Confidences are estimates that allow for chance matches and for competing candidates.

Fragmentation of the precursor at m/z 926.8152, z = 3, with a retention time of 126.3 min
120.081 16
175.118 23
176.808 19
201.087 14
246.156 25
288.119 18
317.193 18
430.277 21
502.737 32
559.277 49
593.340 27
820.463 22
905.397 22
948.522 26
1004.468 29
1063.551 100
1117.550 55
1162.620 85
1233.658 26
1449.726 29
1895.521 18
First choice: LNNM(+15.99)SLTDVLIVSEAVDQNLYLAAR (confidence 0.99)
Elemental formula: C120H200N32O41S
Mass error: -1.1 ppm
Share of listed intensity explained: 80%
Bond coverage: 14 of 24
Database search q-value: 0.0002
Precursor neutral mass: 2777.424 Da
Annotation: 1063.551 is y9+, 1162.620 is y10+, 1117.550 is b10+, 1449.726 is y13+, 1004.468 is b9+, 593.340 is y5+, 1233.658 is y11+, 948.522 is y8+, 246.156 is y2+, 175.118 is y1+, 820.463 is y7+, 905.397 is b8+, 430.277 is y4+, 288.119 is internal SEA, 317.193 is y3+, 201.087 is internal EA

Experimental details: Proteins were subjected to digestion with trypsin. For these measurements the instrument was Q Exactive HF.